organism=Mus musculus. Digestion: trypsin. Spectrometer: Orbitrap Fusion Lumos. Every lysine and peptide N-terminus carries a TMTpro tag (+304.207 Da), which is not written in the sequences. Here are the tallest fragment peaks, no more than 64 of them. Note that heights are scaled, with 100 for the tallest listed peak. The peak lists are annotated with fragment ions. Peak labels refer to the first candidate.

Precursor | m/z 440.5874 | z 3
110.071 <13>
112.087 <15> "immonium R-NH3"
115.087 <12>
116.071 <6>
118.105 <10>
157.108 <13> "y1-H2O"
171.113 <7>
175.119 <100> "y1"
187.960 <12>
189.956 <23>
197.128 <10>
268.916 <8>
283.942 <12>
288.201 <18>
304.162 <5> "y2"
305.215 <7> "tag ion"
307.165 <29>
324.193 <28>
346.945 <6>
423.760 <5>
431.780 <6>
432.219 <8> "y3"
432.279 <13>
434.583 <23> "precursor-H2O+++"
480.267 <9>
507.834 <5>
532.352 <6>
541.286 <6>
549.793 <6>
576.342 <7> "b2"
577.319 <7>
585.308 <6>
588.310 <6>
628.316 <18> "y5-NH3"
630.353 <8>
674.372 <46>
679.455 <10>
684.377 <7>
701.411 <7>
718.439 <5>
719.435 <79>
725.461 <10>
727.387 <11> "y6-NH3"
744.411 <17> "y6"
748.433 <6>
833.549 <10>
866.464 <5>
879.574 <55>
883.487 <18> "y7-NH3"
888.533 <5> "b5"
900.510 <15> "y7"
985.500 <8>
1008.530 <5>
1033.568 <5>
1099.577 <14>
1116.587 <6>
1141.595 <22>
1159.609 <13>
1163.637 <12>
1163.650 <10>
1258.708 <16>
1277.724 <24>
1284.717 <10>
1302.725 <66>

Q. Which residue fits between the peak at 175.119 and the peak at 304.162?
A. The gap equals 129.043 and corresponds to glutamate (E), which has a residue mass of 129.043.

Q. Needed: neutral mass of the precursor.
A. Take the m/z, subtract 1.00728, multiply what remains by 3, and you get 1318.740 Da.

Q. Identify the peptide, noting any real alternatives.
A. DRVGRQER, 99%